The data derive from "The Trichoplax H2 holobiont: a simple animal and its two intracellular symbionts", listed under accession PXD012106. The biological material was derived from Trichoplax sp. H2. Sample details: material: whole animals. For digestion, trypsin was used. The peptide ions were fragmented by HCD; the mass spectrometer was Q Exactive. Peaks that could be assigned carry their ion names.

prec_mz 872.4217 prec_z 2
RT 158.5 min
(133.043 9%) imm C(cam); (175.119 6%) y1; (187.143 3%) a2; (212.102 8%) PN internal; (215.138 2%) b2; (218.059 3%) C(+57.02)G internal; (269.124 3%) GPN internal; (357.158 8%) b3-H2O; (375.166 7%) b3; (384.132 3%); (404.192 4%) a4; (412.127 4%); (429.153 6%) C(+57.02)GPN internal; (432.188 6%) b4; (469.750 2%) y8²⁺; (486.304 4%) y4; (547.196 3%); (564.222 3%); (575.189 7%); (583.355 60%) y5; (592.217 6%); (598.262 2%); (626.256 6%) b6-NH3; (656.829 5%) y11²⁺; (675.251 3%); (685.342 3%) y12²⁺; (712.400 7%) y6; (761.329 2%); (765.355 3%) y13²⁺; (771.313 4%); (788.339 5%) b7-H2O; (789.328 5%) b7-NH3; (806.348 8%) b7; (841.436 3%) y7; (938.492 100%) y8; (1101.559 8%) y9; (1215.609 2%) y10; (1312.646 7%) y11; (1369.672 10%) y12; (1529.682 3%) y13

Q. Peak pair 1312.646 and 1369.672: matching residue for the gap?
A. The separation is 57.026, consistent with glycine (G) at residue mass 57.021.

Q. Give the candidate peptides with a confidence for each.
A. LTC(+57.02)GPNYPEEPPTIR
Assignment confidence: 0.99
Competing matches: none

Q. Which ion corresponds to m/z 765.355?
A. m/z 765.355: y13²⁺, the last 13 residues (CGPNYPEEPPTIR), charge 2+.

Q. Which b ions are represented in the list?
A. b2, b3, b4 and b7.

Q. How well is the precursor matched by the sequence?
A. By calculation the m/z is 872.4222, which means an error of -0.5 ppm.

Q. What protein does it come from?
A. UBC core domain-containing protein (TRIADDRAFT_63282, B3RVT1, Trichoplax adhaerens), residues 66 to 80.